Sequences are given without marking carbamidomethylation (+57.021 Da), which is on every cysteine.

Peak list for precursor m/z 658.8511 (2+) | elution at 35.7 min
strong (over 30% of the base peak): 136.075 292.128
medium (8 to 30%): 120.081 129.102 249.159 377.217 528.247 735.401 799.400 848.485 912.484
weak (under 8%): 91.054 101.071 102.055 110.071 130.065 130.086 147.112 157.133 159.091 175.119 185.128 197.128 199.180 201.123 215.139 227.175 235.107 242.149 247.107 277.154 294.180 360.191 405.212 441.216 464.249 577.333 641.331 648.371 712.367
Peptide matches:
* GAYILSAISM(+15.99)FK 99%
Modifications: oxidation on M10
Formula: C61H97N13O17S
Calculated monoisotopic mass: 1315.6846 Da
Precursor mass error: +2.3 ppm
Source protein: Stage 0 sporulation protein A homolog (Cthe_0725, A3DDD1)
Protein's organism: Acetivibrio thermocellus
Stretches of unproven order: G1-Y3
Annotated peaks: 147.112 y1; 294.180 y2; 441.216 y3; 528.247 y4; 641.331 y5; 712.367 y6; 799.400 y7; 912.484 y8; 292.128 b3; 405.212 b4; 129.102 y1-H2O; 130.086 y1-NH3; 277.154 y2-NH3; 464.249 y4-CH4SO; 577.333 y5-CH4SO; 648.371 y6-CH4SO; 735.401 y7-CH4SO; 848.485 y8-CH4SO; 101.071 a2; 377.217 a4; 157.133 int. AI-CO; 185.128 int. AI; 199.180 int. IL-CO; 201.123 int. LS; 227.175 int. IL; 235.107 int. AY; 120.081 Imm-F; 136.075 Imm-Y

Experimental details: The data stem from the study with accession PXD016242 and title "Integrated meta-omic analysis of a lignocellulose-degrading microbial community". The sample: organism: SEM1b microbial consortium (Ruminiclostridium thermocellum, Coprothermobacter proteolyticus, Methanothermobacter thermautotrophicus and others); material: cells from culture; medium: spruce cellulose medium; time: 18 h. Proteins were subjected to digestion with trypsin. Note that the data were acquired on Q Exactive with HCD fragmentation.